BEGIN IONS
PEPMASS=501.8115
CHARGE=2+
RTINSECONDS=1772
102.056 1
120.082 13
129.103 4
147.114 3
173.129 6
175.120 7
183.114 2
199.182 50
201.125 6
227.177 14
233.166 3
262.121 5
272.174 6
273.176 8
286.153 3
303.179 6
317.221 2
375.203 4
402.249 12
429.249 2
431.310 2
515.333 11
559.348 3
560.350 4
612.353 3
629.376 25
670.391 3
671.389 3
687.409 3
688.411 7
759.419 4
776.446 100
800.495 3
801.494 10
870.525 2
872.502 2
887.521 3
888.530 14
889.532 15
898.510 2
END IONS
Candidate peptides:
1) LIFNLVQR, 99%
Explained intensity: 73%
Backbone bonds with an ion: 7 of 7
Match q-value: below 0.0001
Taxon: Acididesulfobacillus acetoxydans
Precursor neutral mass: 1001.608 Da
Order taken from the database: none
Explained peaks: imm(F) 120.082, y1 175.120, a2 199.182, b2 227.177, int FN 262.121, y2-NH3 286.153, y2 303.179, int IFN 375.203, y3 402.249, y4 515.333, y5-NH3 612.353, y5 629.376, y6-NH3 759.419, y6 776.446, y7-NH3 872.502, y7 889.532
Probably mixed in: LSLQELGLK (2+), giving y1 147.114, b2 201.125, y3 317.221, y5 559.348, y6 687.409, y7 800.495, y8 887.521

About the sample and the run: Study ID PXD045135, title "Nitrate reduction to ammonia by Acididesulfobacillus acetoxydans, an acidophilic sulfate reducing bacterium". Sample origin: Acididesulfobacillus acetoxydans. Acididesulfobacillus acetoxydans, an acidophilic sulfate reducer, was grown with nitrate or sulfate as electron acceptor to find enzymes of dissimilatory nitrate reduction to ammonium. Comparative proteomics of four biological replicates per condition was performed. enzyme=trypsin. Fragmentation: HCD; instrument: Orbitrap Exploris 480.